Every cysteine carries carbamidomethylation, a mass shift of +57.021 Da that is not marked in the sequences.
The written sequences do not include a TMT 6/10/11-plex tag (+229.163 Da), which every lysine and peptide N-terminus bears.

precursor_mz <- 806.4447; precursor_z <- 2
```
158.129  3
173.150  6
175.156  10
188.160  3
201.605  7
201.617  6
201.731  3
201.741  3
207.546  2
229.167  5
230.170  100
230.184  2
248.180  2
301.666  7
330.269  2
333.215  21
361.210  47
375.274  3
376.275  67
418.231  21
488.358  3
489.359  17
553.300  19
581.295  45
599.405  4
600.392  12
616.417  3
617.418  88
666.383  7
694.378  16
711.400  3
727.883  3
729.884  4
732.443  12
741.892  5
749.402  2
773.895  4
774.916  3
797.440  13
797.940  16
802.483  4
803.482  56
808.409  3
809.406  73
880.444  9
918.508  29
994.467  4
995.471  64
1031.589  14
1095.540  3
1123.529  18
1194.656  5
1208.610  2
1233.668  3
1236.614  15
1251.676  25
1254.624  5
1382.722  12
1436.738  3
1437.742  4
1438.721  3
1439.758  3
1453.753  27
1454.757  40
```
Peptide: MGYIDADQLK (confidence 99%)
Molecular formula: C66[13C]8H120N14[15N]2O21S; Precursor error: +0.3 ppm; Bonds covered: 9 of 9; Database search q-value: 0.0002; Stretches of unproven order: none
What each peak is:
cleaved tag 230.17
a1 333.22
b1 361.21
y1 376.28
b2 418.23
y2 489.36
a3 553.30
b3 581.30
y3-18 599.41
y3-17 600.39
y3 617.42
a4 666.38
b4 694.38
y4 732.44
precursor-18^2+ 797.44
precursor-18^2+ M+1 797.94
y5 803.48
b5 809.41
b6 880.44
y6 918.51
b7 995.47
y7 1031.59
b8 1123.53
y8 1194.66
a9 1208.61
y9-18 1233.67
b9 1236.61
y9 1251.68

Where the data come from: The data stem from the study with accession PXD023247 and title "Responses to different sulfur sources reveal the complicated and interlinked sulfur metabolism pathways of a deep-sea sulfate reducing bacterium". Sample species: Oceanidesulfovibrio marinus. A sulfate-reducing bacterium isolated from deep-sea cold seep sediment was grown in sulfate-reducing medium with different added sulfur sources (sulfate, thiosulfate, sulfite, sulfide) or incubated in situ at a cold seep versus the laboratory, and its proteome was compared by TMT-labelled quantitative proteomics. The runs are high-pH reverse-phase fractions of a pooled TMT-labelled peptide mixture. Experimental condition: run type: fraction series; strain: CS1; material: cells. Proteolysis: trypsin. Instrument = Q Exactive Plus; fragmentation = HCD.